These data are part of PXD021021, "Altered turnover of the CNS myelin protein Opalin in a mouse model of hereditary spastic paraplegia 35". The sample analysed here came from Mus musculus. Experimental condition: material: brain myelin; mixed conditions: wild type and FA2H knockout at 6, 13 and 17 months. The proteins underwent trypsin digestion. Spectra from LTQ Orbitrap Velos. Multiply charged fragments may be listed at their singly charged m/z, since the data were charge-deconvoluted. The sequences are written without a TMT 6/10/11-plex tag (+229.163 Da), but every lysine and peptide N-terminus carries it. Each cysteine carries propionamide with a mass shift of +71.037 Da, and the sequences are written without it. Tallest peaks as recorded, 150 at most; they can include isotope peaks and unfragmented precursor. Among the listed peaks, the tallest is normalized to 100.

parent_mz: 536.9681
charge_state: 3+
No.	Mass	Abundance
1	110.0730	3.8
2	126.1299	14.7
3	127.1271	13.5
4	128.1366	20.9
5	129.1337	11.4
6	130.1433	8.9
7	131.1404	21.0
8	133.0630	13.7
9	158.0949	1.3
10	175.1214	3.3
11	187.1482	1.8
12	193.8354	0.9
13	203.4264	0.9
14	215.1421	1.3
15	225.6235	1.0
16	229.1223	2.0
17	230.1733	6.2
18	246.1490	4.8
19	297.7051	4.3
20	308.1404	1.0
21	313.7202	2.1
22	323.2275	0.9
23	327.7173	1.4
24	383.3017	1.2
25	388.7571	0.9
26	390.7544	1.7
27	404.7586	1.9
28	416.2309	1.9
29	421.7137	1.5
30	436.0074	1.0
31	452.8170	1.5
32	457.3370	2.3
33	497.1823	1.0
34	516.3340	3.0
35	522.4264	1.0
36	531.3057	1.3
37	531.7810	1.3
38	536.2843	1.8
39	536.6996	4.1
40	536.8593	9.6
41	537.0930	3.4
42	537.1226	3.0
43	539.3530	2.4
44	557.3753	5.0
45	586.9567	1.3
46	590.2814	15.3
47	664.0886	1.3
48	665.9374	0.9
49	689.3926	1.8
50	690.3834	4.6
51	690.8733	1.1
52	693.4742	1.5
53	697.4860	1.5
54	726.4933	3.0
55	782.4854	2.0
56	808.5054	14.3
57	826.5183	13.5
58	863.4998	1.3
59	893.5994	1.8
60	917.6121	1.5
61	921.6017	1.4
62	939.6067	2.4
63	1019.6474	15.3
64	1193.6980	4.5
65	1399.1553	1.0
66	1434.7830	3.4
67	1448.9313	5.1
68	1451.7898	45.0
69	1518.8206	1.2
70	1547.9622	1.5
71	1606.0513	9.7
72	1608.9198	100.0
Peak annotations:
mz,ion
175.1214,y1
416.2309,y4
590.2814,y5
531.7810,y7 2+
452.8170,b4 2+
1019.6474,b5
1193.6980,b6
689.3926,b8 2+
1434.7830,b9
158.0949,y1-NH3
531.3057,precursor-NH3 3+
1608.9198,precursor
230.1733,intact tag
126.1299,reporter
127.1271,reporter
128.1366,reporter
129.1337,reporter
130.1433,reporter
131.1404,reporter
Matches:
1) GFLKDCPSGR 0.90
Elemental formula: C65[13C]8H119N17[15N]2O19S
Mass error: -2.2 ppm
Backbone bonds with an ion: 6 of 9
From protein: Visinin-like protein 1 (Vsnl1, P62761)
Species: Mus musculus
Order not shown by the fragments: G1-L3, P7-S8